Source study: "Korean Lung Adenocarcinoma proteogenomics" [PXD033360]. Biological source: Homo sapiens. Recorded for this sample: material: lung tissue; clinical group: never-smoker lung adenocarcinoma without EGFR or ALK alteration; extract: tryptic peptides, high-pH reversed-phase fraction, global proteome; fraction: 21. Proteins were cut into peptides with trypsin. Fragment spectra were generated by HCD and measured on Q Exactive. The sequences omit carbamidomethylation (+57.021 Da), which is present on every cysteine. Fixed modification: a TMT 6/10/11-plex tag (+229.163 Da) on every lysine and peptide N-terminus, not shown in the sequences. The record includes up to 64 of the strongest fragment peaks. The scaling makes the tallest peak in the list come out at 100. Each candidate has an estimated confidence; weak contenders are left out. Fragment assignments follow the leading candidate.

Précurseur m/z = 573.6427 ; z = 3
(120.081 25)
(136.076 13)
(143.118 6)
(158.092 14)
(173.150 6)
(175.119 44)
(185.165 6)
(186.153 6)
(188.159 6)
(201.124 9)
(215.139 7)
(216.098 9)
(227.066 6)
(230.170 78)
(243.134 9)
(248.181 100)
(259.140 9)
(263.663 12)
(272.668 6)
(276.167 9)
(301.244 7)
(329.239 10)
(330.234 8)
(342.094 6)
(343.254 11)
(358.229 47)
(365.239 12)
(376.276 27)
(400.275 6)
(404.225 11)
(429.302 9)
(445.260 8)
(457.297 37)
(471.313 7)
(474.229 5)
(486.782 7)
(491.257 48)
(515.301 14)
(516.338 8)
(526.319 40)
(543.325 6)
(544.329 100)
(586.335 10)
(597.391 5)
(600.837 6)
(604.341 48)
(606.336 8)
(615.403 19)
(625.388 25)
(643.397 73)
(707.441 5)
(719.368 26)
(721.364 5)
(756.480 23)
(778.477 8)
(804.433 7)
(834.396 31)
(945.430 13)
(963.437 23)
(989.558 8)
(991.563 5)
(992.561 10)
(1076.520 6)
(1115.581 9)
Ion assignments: 175.12 y1+ +R; 276.17 y2+ +T; 404.23 y3+ +Q; 491.26 y4+ +S; 604.34 y5+ +L; 719.37 y6+ +D; 834.40 y7+ +D; 963.44 y8+ +E; 1076.52 y9+ +L; 358.23 b1+ +Q; 457.30 b2+ +V; 544.33 b3+ +S; 643.40 b4+ +V; 756.48 b5+ +L; 1115.58 b8+ +EDD; 158.09 y1-NH3+; 259.14 y2-NH3+; 474.23 y4-NH3+; 586.34 y5-H2O+; 945.43 y8-H2O+; 526.32 b3-H2O+; 625.39 b4-H2O+; 330.23 a1+; 429.30 a2+; 516.34 a3+; 615.40 a4+; 201.12 LS internal; 215.14 LE-CO internal; 216.10 SQ internal; 243.13 LE internal; 230.17 cleaved tag
Interpretation: QVSVLEDDLSQTR [secure]
Molecular formula: C69[13C]4H124N19[15N]O27
Theoretical neutral mass: 1717.9049 Da
Mass error: +0.8 ppm
Intensity explained: 68%
From protein: Nuclear distribution protein nudE-like 1 (NDEL1, Q9GZM8)
Residues: 93-105
Precursor neutral mass: 1717.906 Da
Stretches of unproven order: none